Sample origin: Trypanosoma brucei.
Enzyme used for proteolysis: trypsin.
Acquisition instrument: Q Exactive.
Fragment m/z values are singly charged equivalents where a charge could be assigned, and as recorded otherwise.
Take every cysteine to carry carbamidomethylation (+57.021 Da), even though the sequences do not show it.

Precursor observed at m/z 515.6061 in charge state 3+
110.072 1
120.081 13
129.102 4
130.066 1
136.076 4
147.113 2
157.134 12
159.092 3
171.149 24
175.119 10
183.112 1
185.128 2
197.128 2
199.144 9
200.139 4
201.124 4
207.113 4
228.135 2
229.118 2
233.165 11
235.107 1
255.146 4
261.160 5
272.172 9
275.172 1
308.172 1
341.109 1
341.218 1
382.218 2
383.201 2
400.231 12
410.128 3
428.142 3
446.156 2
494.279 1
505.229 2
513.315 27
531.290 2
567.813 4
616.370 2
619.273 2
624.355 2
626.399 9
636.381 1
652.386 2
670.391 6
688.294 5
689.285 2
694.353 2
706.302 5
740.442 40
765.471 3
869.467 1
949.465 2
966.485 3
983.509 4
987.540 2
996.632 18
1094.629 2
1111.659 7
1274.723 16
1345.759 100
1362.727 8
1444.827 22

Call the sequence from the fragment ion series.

The neutral mass of the precursor (m/z 515.6061, 3+) is 1543.796 Da.

The y ions, taken from the C-terminus, build up from water plus a proton (19.018):
y1 175.119: +156.101 = R
y2 272.172: +97.053 = P
y3 400.231: +128.059 = Q
y4 513.315: +113.084 = L/I
y5 626.399: +113.084 = L/I
y6 740.442: +114.043 = N
Step from the last y ion to MH+: 804.36 = unidentified residues

The b series goes from the N-terminus, and its starting value is a proton (1.007):
b2 261.160: +260.153 = possibly F + L/I (order not shown)
b4 505.229: +244.069 = possibly D + E, or M(+15.99) + P (order not shown)
b5 619.273: +114.044 = N
b6 706.302: +87.029 = S

Across the two ladders, b 706.302 to the complement of y 740.442: 99.07 = V

What the steps support is <260.153><244.069>NSVNLLQPR; they leave the rest open. L is written for L/I.

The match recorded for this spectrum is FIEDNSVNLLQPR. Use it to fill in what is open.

The gap of 260.153 is FI, calculated 260.152.
The gap of 244.069 is ED, calculated 244.070.
Total: 1543.799 Da calculated, 1543.796 Da from the precursor.

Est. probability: 0.99
Interpreted peaks: 740.442 (y(6)) | 513.315 (y(4)) | 120.081 (imm F) | 400.231 (y(3)) | 233.165 (a(2)) | 175.119 (y(1)) | 626.399 (y(5)) | 272.172 (y(2)) | 688.294 (b(6)-H2O) | 261.160 (b(2)) | 706.302 (b(6)) | 255.146 (y(2)-NH3) | 383.201 (y(3)-NH3) | 689.285 (b(6)-NH3) | 446.156 (EDNS internal) | 619.273 (b(5)) | 505.229 (b(4)) | 382.218 (y(3)-H2O) | 341.218 (NLL internal)